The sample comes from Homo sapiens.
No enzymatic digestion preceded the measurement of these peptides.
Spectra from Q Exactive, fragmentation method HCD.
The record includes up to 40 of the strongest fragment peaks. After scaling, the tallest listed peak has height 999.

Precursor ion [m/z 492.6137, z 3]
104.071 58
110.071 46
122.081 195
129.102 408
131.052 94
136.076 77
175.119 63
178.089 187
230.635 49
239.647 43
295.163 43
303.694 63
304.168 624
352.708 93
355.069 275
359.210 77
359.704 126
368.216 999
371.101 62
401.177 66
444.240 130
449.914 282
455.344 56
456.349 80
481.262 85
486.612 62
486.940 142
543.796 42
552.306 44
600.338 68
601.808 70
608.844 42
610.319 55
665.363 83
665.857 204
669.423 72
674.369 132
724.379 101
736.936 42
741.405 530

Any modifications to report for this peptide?
Negative.

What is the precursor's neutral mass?
Result 1474.819 Da; calc: (m/z − 1.00728) × 3.

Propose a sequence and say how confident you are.
KMLPRDERRFK
Posterior probability: 0.99
Other possibilities: none

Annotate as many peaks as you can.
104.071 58 ?
110.071 46 ?
122.081 195 ?
129.102 408 y1-H2O
131.052 94 ?
136.076 77 ?
175.119 63 ?
178.089 187 ?
230.635 49 ?
239.647 43 ?
295.163 43 ?
303.694 63 y4(2+)
304.168 624 ?
352.708 93 ?
355.069 275 ?
359.210 77 y5-H2O(2+)
359.704 126 y5-NH3(2+)
368.216 999 y5(2+)
371.101 62 ?
401.177 66 internal RDE
444.240 130 ?
449.914 282 y10(3+)
455.344 56 ?
456.349 80 ?
481.262 85 ?
486.612 62 precursor-H2O(3+)
486.940 142 precursor-NH3(3+)
543.796 42 y8-NH3(2+)
552.306 44 y8(2+)
600.338 68 y9-NH3(2+)
601.808 70 ?
608.844 42 y9(2+)
610.319 55 ?
665.363 83 b10(2+)
665.857 204 y10-NH3(2+)
669.423 72 ?
674.369 132 y10(2+)
724.379 101 b6-NH3
736.936 42 ?
741.405 530 b6